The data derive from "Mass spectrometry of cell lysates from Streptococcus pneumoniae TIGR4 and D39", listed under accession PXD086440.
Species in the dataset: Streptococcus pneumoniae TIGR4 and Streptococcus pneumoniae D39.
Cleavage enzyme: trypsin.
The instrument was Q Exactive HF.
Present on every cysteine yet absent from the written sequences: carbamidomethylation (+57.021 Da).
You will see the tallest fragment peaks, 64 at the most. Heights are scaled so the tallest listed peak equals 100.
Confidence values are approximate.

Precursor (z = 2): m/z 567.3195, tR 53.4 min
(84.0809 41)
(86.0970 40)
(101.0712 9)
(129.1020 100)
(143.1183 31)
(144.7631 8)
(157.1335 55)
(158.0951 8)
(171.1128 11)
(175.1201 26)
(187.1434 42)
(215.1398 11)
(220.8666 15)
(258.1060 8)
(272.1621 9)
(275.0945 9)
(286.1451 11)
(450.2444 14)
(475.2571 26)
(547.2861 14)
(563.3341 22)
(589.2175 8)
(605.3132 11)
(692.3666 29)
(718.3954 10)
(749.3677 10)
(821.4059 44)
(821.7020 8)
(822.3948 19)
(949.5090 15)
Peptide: AIKEELFQR
Certainty: very high, 99%
Modified residues: none
Precursor error: +0.3 ppm
Cleavages seen: 6 of 8
Observed mass: 1132.624 Da
Ion assignments:
175.12: y1
450.24: y3
563.33: y4
692.37: y5
821.41: y6
949.51: y7
475.26: y7(2+)
158.10: y1-17
157.13: a2
84.08: imm K-17
86.10: imm L/I
101.07: imm Q